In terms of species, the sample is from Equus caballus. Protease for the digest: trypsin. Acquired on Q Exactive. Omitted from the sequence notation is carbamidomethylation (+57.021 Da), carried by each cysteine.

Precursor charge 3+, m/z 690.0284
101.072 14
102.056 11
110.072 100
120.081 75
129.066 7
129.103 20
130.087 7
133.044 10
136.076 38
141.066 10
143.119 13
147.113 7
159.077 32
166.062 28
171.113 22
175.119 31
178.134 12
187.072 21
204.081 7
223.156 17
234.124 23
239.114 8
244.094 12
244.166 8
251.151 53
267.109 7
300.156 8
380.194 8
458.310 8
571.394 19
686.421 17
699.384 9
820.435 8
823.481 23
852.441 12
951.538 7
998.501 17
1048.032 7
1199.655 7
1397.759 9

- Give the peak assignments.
  101.072 imm. Q; 102.056 imm. E; 110.072 imm. H; 120.081 imm. F; 159.077 internal EG-CO; 175.119 y1; 187.072 internal EG; 223.156 a2; 239.114 internal HE-CO; 251.151 b2; 267.109 internal HE; 300.156 internal PTT; 380.194 b3; 458.310 y4; 571.394 y5; 686.421 y6; 699.384 y12^2; 823.481 y7; 951.538 y8; 1199.655 y10; 1397.759 y12

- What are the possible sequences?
  1. LHEGFSPTTFQHDLALVR, 99%

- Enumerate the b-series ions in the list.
  b2 and b3.

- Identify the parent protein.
  Coagulation factor XII (F12, F7DGR1), residues 447 to 464.